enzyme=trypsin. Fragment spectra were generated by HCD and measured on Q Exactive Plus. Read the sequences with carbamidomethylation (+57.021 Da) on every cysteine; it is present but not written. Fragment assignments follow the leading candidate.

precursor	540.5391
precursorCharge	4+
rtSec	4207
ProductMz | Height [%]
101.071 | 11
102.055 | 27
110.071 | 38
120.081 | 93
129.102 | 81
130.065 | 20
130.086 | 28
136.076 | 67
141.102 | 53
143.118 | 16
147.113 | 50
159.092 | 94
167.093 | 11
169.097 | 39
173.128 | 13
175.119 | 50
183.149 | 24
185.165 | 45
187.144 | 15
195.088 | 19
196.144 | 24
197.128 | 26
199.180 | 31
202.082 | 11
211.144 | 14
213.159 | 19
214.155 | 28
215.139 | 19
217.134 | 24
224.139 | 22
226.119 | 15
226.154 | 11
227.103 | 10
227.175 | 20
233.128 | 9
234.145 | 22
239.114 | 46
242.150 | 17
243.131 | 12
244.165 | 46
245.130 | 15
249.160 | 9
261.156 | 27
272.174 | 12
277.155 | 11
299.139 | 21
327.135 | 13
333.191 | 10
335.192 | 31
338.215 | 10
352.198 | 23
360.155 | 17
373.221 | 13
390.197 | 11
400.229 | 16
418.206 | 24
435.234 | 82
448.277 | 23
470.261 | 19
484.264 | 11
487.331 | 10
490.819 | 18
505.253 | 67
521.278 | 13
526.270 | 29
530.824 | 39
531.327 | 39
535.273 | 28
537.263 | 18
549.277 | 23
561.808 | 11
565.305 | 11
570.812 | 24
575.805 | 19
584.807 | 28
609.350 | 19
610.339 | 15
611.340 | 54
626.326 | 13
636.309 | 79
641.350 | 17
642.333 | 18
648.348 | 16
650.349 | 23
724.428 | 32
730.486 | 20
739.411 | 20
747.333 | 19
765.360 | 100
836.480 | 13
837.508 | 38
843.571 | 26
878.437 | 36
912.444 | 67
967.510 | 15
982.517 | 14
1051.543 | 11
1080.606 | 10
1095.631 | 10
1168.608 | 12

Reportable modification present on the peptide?
Nope.

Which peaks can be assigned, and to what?
y1: 175.119
y3: 435.234
y4: 549.277
y5: 636.309
y7: 878.437
b3: 400.229
b5: 626.326
b6: 739.411
b8: 982.517
b9(2+): 535.273
b10: 1168.608
b10(2+): 584.807
b11(2+): 641.350
y3-NH3: 418.206
b9-H2O(2+): 526.270
b10-H2O(2+): 575.805
E immonium: 102.055
Y immonium: 136.076
W immonium: 159.092

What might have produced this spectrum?
1) RKDPELWGSVLLESNPYR | 99%

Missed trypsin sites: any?
The enzyme failed to cut after R1 and K2, giving a count of 2.

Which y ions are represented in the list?
y1, y3, y4, y5 and y7.